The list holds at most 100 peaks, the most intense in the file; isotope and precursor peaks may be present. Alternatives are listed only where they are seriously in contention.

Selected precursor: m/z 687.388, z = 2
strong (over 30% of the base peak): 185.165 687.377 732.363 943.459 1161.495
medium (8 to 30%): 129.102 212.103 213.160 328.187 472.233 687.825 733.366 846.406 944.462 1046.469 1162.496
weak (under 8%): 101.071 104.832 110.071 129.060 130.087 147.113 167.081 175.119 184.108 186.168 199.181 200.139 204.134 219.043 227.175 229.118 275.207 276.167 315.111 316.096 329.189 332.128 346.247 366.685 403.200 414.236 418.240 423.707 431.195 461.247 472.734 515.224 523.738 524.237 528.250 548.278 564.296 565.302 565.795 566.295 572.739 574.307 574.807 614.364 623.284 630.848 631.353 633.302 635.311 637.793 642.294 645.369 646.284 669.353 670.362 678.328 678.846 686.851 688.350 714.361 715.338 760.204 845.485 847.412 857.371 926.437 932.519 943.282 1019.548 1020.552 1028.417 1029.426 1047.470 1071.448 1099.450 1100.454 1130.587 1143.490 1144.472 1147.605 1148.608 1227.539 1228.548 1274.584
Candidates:
* LLQSSSLQVKDR (strong)
Modifications: none; Elemental formula: C58H104N18O20; Monoisotopic mass: 1372.7674 Da; Matched intensity: 9%; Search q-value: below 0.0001; Precursor neutral mass: 1372.761 Da; Order not shown by the fragments: S6-L7, Q8-V9, K10-D11
Fragment annotation: Imm-Q (101.071), y1 (175.119), a2 (199.181), b2 (227.175), y7-H2O++ (414.236), y3 (418.240), y10-H2O++ (565.302), y10-NH3++ (565.795), y10-NH3++ iso1 (566.295), y10++ (574.307), y10++ iso1 (574.807), y11++ (630.848), y11++ iso1 (631.353), y5 (645.369), y7 (845.485), y8 (932.519), y9 (1019.548), y9 iso1 (1020.552), y10-NH3 (1130.587), y10 (1147.605), y10 iso1 (1148.608)
Likely co-fragmented peptide: VIDCPNPSSGQTR (2+), giving b2 (213.160), y2 (276.167), b3 (328.187), b4 (431.195), y4 (461.247), b5 (528.250), y5 (548.278), y6 (635.311), b6 (642.294), y7 (732.363), y8 (846.406), y9 (943.459), y10 (1046.469), y11 (1161.495), y12 (1274.584)

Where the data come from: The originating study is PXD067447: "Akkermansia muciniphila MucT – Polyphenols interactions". The sample was sourced from Akkermansia muciniphila ATCC BAA-835. Recorded for this sample: strain: MucT (ATCC BAA-835); material: cells; medium: basal medium; treatment: vehicle control; time: 21 h. For digestion, trypsin was used. Spectra were recorded on Orbitrap Exploris 480 using HCD fragmentation.